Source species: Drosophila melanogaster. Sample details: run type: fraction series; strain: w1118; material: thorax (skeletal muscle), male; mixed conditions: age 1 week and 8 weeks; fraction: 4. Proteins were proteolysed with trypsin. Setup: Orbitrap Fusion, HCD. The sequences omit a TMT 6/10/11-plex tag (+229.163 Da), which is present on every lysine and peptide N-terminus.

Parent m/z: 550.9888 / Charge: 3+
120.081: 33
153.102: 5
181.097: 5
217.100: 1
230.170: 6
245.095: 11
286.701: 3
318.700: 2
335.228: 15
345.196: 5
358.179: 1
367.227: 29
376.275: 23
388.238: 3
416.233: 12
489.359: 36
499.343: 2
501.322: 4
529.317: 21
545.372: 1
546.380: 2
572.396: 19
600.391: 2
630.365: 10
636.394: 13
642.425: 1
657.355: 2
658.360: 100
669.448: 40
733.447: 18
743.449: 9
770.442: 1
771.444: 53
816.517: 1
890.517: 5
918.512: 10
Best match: DALELFPM(ox)LK - confident, 99%
Modified residues: oxidation on M8
Formula: C71[13C]8H129N13[15N]2O20S
Monoisotopic mass: 1649.9468 Da
Mass error: -1.4 ppm
Explained intensity: 96%
Organism: Drosophila melanogaster
Neutral mass: 1649.945 Da
Fragment ions:
658.360 b4+
771.444 b5+
669.448 y4-CH4SO+
489.359 y2+
120.081 Imm-F
367.227 y4++
376.275 y1+
529.317 b3+
572.396 y3-CH4SO+
733.447 y4+
335.228 y4-CH4SO++
636.394 y3+
416.233 b2+
245.095 int PM(ox)
630.365 a4+
918.512 b6+
743.449 a5+
230.170 whole tag
345.196 b1+
890.517 a6+
501.322 a3+
286.701 y3-CH4SO++
388.238 a2+
318.700 y3++
358.179 int PM(ox)L
217.100 int PM(ox)-CO
816.517 y5-CH4SO+